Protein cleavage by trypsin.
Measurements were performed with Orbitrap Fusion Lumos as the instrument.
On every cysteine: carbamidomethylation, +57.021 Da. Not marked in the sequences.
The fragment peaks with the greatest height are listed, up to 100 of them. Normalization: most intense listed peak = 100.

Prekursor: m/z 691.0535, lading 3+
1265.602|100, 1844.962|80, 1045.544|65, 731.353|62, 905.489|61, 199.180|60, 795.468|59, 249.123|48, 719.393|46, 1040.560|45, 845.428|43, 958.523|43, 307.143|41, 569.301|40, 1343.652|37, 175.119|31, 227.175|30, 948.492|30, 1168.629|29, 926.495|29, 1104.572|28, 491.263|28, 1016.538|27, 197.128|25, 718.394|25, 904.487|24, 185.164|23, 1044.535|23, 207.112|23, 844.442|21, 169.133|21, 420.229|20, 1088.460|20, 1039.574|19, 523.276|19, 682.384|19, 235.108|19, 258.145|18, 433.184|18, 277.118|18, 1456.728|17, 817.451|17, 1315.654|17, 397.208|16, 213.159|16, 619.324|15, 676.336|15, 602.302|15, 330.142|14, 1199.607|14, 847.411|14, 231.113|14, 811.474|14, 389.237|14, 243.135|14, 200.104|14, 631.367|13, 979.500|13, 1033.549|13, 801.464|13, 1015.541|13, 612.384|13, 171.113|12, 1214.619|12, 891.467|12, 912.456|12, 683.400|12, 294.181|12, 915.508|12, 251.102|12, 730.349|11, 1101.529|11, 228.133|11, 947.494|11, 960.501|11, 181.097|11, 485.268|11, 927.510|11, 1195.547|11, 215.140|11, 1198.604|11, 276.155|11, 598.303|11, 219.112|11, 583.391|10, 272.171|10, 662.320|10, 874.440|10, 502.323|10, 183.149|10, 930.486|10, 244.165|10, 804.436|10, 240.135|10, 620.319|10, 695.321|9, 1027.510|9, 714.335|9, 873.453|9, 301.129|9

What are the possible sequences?
- ILVTRPDYPTNGIELLEK | 99%

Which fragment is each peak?
a2: 199.180
b2: 227.175
y2-H2O: 258.145
y2: 276.155
y3: 389.237
y4: 502.323
b5: 583.391
y5: 631.367
b7: 795.468
y7: 801.464
y15++: 873.453
y8: 915.508
b8: 958.523
y16: 1844.962
Probably co-isolated: VIEIDQAGLGLPR, charge 2, m/z 690.90; its peaks: y1 175.119, b2 213.159, y2 272.171, y6 612.384, y8 811.474, y9 926.495, y11 1168.629